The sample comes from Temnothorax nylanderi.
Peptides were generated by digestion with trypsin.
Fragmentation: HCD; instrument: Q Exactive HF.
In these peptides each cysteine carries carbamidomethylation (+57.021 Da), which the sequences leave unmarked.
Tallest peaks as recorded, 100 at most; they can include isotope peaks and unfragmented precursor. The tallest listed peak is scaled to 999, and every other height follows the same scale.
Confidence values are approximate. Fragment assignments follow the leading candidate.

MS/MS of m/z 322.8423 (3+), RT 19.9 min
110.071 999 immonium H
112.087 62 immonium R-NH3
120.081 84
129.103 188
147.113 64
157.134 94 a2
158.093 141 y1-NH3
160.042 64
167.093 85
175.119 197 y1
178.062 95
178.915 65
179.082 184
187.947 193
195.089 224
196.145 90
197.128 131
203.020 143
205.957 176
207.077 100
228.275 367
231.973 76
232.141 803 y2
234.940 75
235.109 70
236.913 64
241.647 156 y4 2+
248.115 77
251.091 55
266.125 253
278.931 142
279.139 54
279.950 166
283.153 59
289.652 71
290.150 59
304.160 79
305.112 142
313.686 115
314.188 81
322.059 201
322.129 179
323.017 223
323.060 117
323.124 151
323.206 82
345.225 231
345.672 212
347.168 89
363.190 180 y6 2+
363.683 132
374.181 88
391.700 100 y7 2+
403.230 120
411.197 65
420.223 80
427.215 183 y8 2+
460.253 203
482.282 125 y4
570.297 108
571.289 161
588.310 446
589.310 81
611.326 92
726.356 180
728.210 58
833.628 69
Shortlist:
#1 LAGENIHGR (confidence 90%)
#2 LAGENHIGR (confidence 10%)
The peaks leave doubt about the order of one residue pair.
Modifications: none | Formula: C40H67N15O13 | Calculated monoisotopic mass: 965.5043 Da | Intensity explained: 30% | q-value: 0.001 | Protein: Uncharacterized protein (DBV15_02765, A0A4S2KG63) | Location: 196-204 | Precursor neutral mass: 965.505 Da | Residues the ladder does not order: E4-N5, I6-H7